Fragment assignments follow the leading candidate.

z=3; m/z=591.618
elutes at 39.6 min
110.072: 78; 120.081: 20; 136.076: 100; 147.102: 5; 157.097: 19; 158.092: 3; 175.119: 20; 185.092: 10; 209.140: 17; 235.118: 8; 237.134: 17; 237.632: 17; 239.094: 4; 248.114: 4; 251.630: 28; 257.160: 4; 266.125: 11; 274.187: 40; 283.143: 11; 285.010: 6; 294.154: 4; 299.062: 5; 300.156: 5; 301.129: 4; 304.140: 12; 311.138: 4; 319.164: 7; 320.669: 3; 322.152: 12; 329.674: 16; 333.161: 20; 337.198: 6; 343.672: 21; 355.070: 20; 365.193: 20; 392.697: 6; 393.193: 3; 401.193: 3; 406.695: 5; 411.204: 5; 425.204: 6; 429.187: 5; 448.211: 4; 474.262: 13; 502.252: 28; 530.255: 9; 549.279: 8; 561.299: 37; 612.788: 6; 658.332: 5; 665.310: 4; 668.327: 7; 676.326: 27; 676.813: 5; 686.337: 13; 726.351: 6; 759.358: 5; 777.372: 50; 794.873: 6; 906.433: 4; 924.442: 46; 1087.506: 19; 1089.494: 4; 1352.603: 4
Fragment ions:
  175.119 y1 +R
  274.187 y2 +V
  561.299 y5 +SAE
  676.326 y6 +D
  777.372 y7 +T
  924.442 y8 +F
  1087.506 y9 +Y
  612.788 y10^2+ +H
  676.813 y12^2+ +GA
  726.351 y13^2+ +V
  794.873 y14^2+ +H
  530.255 y14^3+
  185.092 b2 +SP
  322.152 b3 +H
  549.279 b6 +VGA
  686.337 b7 +H
  343.672 b7^2+
  425.204 b8^2+ +Y
  158.092 y1-NH3
  257.160 y2-NH3
  759.358 y7-H2O
  906.433 y8-H2O
  304.140 b3-H2O
  668.327 b7-H2O
  157.097 a2
  294.154 a3
  209.140 HV-CO internal
  235.118 PH internal
  237.134 HV internal
  266.125 GAH internal
  283.143 YF-CO internal
  300.156 AEV internal
  301.129 HY internal
  311.138 YF internal
  365.193 HVGA internal
  429.187 GAHY internal
  110.072 Imm-H
  120.081 Imm-F
  136.076 Imm-Y
Putative IDs:
1. SPHVGAHYFTDSAEVR (confidence 99%)
PTMs: none
Explained intensity: 76%
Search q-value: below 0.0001
Protein match: Uncharacterized protein (CHLRE_15g637050v5, A8JEB9)
Species: Chlamydomonas reinhardtii

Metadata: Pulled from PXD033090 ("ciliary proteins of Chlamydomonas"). Species sampled: Chlamydomonas reinhardtii. Conditions of this sample: strain: 21gr (CC-1690, mt+); genotype: wild type; material: cilia. Peptides were produced with trypsin as the protease. Recorded with HCD fragmentation (instrument: Q Exactive HF).